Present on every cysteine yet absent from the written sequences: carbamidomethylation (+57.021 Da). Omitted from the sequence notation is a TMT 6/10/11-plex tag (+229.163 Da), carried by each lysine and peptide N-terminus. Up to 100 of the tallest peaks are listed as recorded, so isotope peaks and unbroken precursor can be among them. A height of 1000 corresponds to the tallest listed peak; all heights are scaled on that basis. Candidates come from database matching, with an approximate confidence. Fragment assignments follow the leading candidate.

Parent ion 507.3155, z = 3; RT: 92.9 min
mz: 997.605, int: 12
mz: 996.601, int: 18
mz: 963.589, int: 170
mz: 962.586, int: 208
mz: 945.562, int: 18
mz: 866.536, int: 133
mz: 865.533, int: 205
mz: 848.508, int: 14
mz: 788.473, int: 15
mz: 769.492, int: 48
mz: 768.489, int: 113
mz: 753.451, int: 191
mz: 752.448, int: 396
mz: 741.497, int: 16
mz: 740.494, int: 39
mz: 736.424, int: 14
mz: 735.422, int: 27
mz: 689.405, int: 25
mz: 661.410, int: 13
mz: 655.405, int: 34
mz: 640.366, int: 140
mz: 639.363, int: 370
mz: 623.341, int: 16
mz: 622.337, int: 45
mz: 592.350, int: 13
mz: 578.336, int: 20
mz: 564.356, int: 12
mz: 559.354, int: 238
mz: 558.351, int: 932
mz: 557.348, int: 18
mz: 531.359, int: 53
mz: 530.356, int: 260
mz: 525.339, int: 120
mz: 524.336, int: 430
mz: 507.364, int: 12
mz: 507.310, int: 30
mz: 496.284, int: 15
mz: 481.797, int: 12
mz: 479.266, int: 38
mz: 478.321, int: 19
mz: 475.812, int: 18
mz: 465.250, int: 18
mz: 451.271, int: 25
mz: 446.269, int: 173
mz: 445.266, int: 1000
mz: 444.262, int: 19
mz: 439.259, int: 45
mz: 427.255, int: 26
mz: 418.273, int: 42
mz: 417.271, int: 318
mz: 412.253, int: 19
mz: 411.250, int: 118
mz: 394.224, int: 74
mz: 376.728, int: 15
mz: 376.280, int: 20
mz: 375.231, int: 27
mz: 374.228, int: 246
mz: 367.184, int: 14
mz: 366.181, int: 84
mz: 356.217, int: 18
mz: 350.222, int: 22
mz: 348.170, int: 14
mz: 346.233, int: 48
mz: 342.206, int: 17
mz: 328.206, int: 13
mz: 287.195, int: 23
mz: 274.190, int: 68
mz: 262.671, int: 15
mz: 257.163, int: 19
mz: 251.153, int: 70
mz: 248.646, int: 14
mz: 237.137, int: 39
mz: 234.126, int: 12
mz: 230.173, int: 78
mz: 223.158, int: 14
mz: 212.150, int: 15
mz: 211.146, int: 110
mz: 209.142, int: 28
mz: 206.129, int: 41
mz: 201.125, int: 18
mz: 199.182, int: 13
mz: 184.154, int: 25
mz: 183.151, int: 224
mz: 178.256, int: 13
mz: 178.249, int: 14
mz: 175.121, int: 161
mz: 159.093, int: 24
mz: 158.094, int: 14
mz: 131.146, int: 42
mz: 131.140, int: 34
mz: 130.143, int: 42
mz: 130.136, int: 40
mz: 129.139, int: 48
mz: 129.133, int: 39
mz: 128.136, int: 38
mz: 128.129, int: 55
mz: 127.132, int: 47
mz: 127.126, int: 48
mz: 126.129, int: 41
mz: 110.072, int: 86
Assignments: 110.072 [immonium H]; 126.129 [reporter]; 127.126 [reporter]; 127.132 [reporter]; 128.129 [reporter]; 128.136 [reporter]; 129.133 [reporter]; 129.139 [reporter]; 130.136 [reporter]; 130.143 [reporter]; 131.140 [reporter]; 131.146 [reporter]; 158.094 [y(1)-NH3]; 175.121 [y(1)]; 183.151 [int IP-CO]; 184.154 [int IP-CO+i]; 206.129 [y(3)²⁺]; 209.142 [int HV-CO]; 211.146 [int IP]; 212.150 [int IP+i]; 223.158 [int LH-CO]; 230.173 [tag ion]; 237.137 [int HV]; 251.153 [int LH]; 257.163 [y(2)-NH3]; 262.671 [y(4)²⁺]; 274.190 [y(2)]; 287.195 [b(1)]; 342.206 [int LID]; 346.233 [a(2)]; 350.222 [int LHV]; 356.217 [b(2)-H2O]; 366.181 [int DLH]; 367.184 [int DLH+i]; 374.228 [b(2)]; 375.231 [b(2)+i]; 376.728 [y(6)²⁺]; 394.224 [y(3)-NH3]; 411.250 [y(3)]; 412.253 [y(3)+i]; 417.271 [a(3)]; 418.273 [a(3)+i]; 427.255 [b(3)-H2O]; 439.259 [int PLID]; 445.266 [b(3)]; 446.269 [b(3)+i]; 465.250 [int DLHV]; 479.266 [int IDLH]; 481.797 [y(8)²⁺]; 524.336 [y(4)]; 525.339 [y(4)+i]; 530.356 [a(4)]; 531.359 [a(4)+i]; 558.351 [b(4)]; 559.354 [b(4)+i]; 622.337 [y(5)-NH3]; 623.341 [y(5)-NH3+i]; 639.363 [y(5)]; 640.366 [y(5)+i]; 655.405 [b(5)]; 689.405 [int PLIDLH]; 735.422 [y(6)-NH3]; 736.424 [y(6)-NH3+i]; 740.494 [a(6)]; 741.497 [a(6)+i]; 752.448 [y(6)]; 753.451 [y(6)+i]; 768.489 [b(6)]; 769.492 [b(6)+i]; 848.508 [y(7)-NH3]; 865.533 [y(7)]; 866.536 [y(7)+i]; 945.562 [y(8)-NH3]; 962.586 [y(8)]; 963.589 [y(8)+i]; 996.601 [b(8)]; 997.605 [b(8)+i]
Candidates, best first:
  GSAIPLIDLHVR, probability 99%
Modifications: only the fixed ones | Formula: C66[13C]4H119N18[15N]O18 | Calculated monoisotopic mass: 1518.9085 Da | Precursor mass error: +10.6 ppm | Explained intensity: 95% | Bond coverage: 11 of 11 | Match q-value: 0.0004 | From protein: CheW protein (Dhaf_4120, B8FTN7) | Position in protein: 49-60 | Organism: Desulfitobacterium hafniense | Stretches of unproven order: none

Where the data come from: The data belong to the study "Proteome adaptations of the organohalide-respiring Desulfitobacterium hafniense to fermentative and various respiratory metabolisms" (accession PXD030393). Derived from Desulfitobacterium hafniense DCB-2. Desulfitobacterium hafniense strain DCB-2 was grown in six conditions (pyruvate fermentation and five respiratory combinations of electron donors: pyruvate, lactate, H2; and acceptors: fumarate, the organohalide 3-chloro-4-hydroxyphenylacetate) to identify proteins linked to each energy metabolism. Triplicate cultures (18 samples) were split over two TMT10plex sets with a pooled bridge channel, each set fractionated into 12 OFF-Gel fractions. Experimental condition: strain: DCB-2; material: cells; extract: OFF-Gel peptide fraction; fraction: 12. Proteins were cut into peptides with trypsin. Peptides were fragmented with HCD and the spectra were recorded on Orbitrap Fusion Lumos.